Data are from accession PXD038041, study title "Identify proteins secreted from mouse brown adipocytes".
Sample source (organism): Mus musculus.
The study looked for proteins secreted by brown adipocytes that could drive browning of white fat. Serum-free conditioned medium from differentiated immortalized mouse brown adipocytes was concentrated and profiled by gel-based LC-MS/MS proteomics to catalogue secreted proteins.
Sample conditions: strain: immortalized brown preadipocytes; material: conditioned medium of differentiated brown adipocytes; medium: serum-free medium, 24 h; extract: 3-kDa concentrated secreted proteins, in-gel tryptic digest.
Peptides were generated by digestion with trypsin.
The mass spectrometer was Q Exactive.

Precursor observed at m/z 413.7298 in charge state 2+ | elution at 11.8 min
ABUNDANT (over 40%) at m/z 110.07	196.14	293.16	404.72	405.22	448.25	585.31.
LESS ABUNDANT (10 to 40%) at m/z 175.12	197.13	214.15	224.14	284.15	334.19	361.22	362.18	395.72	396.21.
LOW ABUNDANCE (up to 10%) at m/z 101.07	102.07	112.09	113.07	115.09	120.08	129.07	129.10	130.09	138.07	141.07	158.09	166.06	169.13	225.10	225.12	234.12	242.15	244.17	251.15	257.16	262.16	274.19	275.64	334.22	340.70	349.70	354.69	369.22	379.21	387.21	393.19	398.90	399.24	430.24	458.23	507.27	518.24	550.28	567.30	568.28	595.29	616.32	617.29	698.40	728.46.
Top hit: QLHSSVR
Chance of being right: 99%
Formula: C34H59N13O11
Monoisotopic mass: 825.4457 Da
Cleavages seen: 5 of 6
Precursor neutral mass: 825.445 Da
Residues whose order the peaks leave open: none
Marked peaks:
175.12,y_1
274.19,y_2
448.25,y_4
585.31,y_5
293.16,y_5++
698.40,y_6
349.70,y_6++
242.15,b_2
379.21,b_3
158.09,y_1-NH3
257.16,y_2-NH3
430.24,y_4-H2O
567.30,y_5-H2O
568.28,y_5-NH3
284.15,y_5-H2O++
340.70,y_6-H2O++
224.14,b_2-H2O
225.12,b_2-NH3
362.18,b_3-NH3
101.07,a_1
214.15,a_2
404.72,parent-H2O++
405.22,parent-NH3++
225.10,internal HS
251.15,internal LH
110.07,imm H
112.09,imm R-NH3